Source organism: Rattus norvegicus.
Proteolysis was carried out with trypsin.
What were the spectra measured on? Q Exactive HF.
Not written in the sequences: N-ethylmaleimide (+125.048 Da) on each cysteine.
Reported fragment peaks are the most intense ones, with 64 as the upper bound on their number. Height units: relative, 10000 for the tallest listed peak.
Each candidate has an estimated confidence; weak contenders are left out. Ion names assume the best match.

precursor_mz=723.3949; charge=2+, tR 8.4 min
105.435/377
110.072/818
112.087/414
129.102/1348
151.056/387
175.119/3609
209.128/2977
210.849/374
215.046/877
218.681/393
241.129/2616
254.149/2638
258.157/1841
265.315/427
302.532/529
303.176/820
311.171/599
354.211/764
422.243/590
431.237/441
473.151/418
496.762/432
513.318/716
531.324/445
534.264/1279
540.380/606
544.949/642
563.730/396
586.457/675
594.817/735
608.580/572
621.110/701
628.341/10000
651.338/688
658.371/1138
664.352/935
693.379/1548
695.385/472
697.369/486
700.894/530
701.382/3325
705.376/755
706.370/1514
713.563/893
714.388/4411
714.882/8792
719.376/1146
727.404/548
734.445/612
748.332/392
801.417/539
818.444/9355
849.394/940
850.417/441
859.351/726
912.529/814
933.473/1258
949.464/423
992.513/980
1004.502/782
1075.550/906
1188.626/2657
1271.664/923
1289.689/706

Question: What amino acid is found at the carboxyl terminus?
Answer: Arginine, written R.

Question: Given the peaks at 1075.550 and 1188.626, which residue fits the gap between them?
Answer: The residue matching the gap of 113.076 is leucine or isoleucine (L/I), residue mass 113.084.

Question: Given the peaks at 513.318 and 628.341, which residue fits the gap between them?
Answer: Spacing 115.023 -> aspartate (D), residue mass 115.027.

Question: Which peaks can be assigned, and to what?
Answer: 175.119 y1, 303.176 y2, 534.264 y5, 719.376 y7, 818.444 y8, 933.473 y9, 1004.502 y10, 1075.550 y11, 1188.626 y12, 594.817 y12²⁺, 258.157 b2, 513.318 b5, 628.341 b6, 727.404 b7, 912.529 b9, 1271.664 b13, 801.417 y8-NH3, 664.352 y13-NH3²⁺, 241.129 b2-NH3, 354.211 b3-NH3, 714.388 p-H2O²⁺, 714.882 p-NH3²⁺, 112.087 Imm-R-NH3

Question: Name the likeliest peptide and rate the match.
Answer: TRLAADVGKGSSQR, very strong

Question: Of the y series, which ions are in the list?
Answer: y1, y2, y5, y7, y8, y9, y10, y11 and y12.

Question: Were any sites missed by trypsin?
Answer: Missed after R2 and K9; count 2.

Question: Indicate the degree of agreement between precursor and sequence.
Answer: The error is +0.4 ppm relative to the theoretical m/z of 723.3946.